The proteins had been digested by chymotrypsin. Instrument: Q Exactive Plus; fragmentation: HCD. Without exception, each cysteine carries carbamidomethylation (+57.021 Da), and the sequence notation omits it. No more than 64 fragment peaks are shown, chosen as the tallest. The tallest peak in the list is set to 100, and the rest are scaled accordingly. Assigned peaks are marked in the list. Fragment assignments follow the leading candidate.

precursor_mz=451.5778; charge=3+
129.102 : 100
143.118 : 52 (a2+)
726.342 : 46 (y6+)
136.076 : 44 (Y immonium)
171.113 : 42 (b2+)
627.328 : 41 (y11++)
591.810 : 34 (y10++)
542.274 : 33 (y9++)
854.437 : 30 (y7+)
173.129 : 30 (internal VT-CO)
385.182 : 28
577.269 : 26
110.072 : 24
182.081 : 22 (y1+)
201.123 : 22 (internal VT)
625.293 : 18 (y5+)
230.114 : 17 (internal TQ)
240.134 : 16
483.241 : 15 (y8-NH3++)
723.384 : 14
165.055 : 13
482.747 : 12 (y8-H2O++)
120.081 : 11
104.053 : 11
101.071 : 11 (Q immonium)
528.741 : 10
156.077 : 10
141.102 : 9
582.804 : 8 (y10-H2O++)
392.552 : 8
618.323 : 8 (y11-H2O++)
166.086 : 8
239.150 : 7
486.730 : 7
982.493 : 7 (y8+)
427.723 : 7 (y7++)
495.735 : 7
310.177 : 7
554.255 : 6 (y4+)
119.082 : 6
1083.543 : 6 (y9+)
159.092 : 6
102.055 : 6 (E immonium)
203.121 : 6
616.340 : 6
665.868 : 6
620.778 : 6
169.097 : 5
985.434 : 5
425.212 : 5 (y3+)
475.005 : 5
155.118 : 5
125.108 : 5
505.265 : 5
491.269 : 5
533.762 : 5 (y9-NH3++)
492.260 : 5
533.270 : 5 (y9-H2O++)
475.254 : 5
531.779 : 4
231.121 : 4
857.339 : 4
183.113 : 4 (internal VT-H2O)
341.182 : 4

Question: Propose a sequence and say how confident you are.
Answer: VAVTQKTAERSY, confident, 99%

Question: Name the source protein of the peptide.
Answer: Exocyst complex component 7 (EXOC7, Q9UPT5), residues 597 to 608.

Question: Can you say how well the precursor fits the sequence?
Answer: The calculated m/z comes out at 451.5771, for an error of +1.5 ppm.

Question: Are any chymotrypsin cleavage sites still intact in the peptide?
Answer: No site was missed.

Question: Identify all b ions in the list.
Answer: b2.